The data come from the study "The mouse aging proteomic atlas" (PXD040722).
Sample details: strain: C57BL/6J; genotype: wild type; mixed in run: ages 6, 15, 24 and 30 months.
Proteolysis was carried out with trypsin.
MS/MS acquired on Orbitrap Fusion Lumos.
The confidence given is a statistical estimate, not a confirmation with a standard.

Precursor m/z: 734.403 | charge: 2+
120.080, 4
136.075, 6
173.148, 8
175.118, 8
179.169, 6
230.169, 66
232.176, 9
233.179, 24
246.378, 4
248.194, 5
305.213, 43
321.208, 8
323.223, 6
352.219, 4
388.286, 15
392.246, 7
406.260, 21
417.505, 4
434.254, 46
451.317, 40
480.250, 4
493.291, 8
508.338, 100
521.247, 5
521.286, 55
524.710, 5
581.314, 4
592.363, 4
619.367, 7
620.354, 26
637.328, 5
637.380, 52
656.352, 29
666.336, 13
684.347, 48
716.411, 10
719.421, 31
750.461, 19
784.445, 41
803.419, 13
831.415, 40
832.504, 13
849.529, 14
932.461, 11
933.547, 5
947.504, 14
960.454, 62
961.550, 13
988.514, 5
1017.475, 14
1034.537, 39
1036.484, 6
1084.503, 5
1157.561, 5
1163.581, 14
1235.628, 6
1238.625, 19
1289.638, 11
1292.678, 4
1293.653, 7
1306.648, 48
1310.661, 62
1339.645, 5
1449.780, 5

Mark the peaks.
y2	508.338
b5	960.454
b2	521.286
y3	637.380
b3	684.347
b1	434.254
tag ion	305.213
y4	784.445
b4	831.415
y1	451.317
y6	1034.537
a3	656.352
y3-NH3	620.354
a1	406.260
b6	1017.475
y5	947.504
a4	803.419
b3-H2O	666.336
a5	932.461
a2	493.291
y3-H2O	619.367
imm(Y)	136.075
imm(F)	120.080

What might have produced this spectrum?
(tmtpro)-ESYFEGK(tmtpro)
Assignment confidence: 99%
Runners-up: none

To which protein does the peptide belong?
Solute carrier family 12 member 7 (Slc12a7, Q9WVL3), residues 61 to 67 (shared; other genes: 1).

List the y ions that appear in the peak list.
y1, y2, y3, y4, y5 and y6.